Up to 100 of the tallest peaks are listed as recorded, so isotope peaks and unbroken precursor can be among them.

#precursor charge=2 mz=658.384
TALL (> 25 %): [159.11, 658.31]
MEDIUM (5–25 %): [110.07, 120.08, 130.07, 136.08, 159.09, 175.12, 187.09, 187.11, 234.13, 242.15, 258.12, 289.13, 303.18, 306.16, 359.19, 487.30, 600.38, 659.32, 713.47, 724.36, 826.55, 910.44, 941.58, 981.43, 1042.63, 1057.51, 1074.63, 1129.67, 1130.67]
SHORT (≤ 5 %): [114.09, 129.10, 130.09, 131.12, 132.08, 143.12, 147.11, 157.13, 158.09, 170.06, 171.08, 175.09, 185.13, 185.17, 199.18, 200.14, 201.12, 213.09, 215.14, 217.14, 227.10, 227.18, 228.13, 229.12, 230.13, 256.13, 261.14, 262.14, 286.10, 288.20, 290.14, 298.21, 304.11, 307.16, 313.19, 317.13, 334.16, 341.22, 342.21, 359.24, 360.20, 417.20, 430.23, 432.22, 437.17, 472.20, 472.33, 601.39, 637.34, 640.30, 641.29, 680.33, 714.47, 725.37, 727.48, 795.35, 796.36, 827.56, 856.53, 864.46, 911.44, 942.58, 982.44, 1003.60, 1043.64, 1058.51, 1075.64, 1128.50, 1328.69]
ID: SVSTDIILQALR (0.99)
Calculated monoisotopic mass: 1314.7507 Da
Explained intensity: 29%
Precursor neutral mass: 1314.753 Da
Explained peaks: 158.09 (y1-NH3), 159.11 (a2), 175.12 (y1), 187.11 (b2), 256.13 (b3-H2O), 286.10 (STD-H2O internal), 288.20 (y2), 304.11 (STD internal), 313.19 (LQA internal), 342.21 (DII internal), 359.24 (y3), 417.20 (STDI internal), 472.20 (b5-H2O), 487.30 (y4), 600.38 (y5), 601.39 (y5 iso1), 713.47 (y6), 714.47 (y6 iso1), 826.55 (y7), 827.56 (y7 iso1), 941.58 (y8), 942.58 (y8 iso1), 1042.63 (y9), 1043.64 (y9 iso1), 1129.67 (y10), 1130.67 (y10 iso1)

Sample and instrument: The protease here was trypsin. Instrument of acquisition: Q Exactive.